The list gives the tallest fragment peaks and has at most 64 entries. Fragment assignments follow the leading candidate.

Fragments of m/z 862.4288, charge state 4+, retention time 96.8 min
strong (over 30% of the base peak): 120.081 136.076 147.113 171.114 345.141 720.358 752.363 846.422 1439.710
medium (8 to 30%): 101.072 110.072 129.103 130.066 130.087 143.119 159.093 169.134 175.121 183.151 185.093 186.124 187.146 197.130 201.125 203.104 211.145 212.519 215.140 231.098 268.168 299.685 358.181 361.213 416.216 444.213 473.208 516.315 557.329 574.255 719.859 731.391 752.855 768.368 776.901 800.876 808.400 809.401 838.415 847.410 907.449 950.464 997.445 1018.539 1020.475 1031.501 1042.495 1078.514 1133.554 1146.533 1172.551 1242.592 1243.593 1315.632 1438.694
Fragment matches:
* 147.113 = y1 +K
* 361.213 = y3 +VD
* 557.329 = y5 +PV
* 731.391 = y7 +SS
* 846.422 = y8 +D
* 1031.501 = y10 +NA
* 1146.533 = y11 +D
* 752.363 = y14^2 +PLM(ox)
* 768.368 = y21^3
* 838.415 = y23^3 +PL
* 231.098 = b2 +TE
* 345.141 = b3 +N
* 444.213 = b4 +V
* 129.103 = y1-H2O
* 130.087 = y1-NH3
* 1439.710 = y14-CH4SO
* 720.358 = y14-CH4SO^2
* 574.255 = b5-NH3
* 907.449 = b16-NH3^2
* 203.104 = a2
* 416.216 = a4
* 358.181 = int PLM(ox)
* 473.208 = int PLM(ox)D
* 110.072 = immonium H
* 120.081 = immonium F
* 136.076 = immonium Y
Best match: TENVFVDEPLIHATTYIPLM(ox)DNADSSPVVDK
Reliability: 90%
Modified residues: oxidation on M20; Mass error: +7.6 ppm; Bond coverage: 13 of 30; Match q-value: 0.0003; Protein match: Kinectin (KTN1, Q86UP2); Location: 218-248; Measured neutral mass: 3445.686 Da; Order not fixed by the main ion series: T1-E2, F5-E8, P9-L10, I11-I17, P18-M20, N22-A23, P27-V28, V29-D30

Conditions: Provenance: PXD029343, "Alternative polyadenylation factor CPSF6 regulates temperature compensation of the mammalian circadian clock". The sample under study is from Homo sapiens. Conditions of this sample: strain: U-2 OS; material: cells. Proteins were proteolysed with trypsin. Spectra were acquired by HCD fragmentation; the instrument was Q Exactive HF.